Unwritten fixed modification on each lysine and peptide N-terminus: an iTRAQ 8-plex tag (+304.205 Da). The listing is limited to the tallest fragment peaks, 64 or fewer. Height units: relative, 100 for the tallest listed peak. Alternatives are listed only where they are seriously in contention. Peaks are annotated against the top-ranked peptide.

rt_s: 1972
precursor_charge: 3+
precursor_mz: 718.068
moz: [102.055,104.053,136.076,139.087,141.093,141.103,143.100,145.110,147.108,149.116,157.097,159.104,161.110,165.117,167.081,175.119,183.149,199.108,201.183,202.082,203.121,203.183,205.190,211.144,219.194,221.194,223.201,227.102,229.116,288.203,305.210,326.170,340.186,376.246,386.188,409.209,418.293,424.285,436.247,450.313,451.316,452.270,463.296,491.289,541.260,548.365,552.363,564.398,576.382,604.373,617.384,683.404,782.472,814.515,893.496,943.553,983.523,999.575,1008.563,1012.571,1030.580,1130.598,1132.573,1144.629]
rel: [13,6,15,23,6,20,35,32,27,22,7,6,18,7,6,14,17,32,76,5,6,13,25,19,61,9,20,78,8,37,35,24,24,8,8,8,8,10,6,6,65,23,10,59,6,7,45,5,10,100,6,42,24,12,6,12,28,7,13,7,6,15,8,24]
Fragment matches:
- y_1, 451.316
- y_2, 552.363
- y_3, 683.404
- y_4, 782.472
- y_6, 1008.563
- b_1, 491.289
- b_2, 604.373
- b_4, 814.515
- b_5, 943.553
- b_6, 1030.580
- b_7, 1144.629
- y_5-H2O, 893.496
- b_6-H2O, 1012.571
- a_1, 463.296
- a_2, 576.382
- internal PEV, 326.170
- internal PLE, 340.186
- internal PLESN, 541.260
- immonium E, 102.055
- immonium M, 104.053
- intact tag, 305.210
What it could be:
1. WLPLESNPEVMTK: near certain
Modifications: only the fixed ones; Molecular formula: C84[13C]14H158N22[15N]2O27S; Explained intensity: 41%; Bond coverage: 10 of 12; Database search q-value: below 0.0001; Source protein: Ubiquitin carboxyl-terminal hydrolase (A0A3Q1FN81); Location: 6-18

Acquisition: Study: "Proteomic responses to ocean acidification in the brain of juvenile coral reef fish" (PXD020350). The sample was prepared from Acanthochromis polyacanthus. Whole brain proteins from AllPrep flow-through, acetone precipitated, urea lysis, trypsin digestion, Sep-Pak desalting, iTRAQ 8-plex labelling of pooled samples, SCX fractionation into 15 fractions, nanoLC-MS/MS on Q Exactive HF, positive mode, top-10 HCD, three technical replicates. Recorded for this sample: material: whole brain; time: juvenile, 5 weeks old; extract: protein, tryptic peptides, SCX fractionated; mixed channels: control and elevated CO2 (short-term, long-term, inter-generational) for sensitive and tolerant parental phenotypes. Peptides were produced with trypsin as the protease. The instrument used was Q Exactive HF.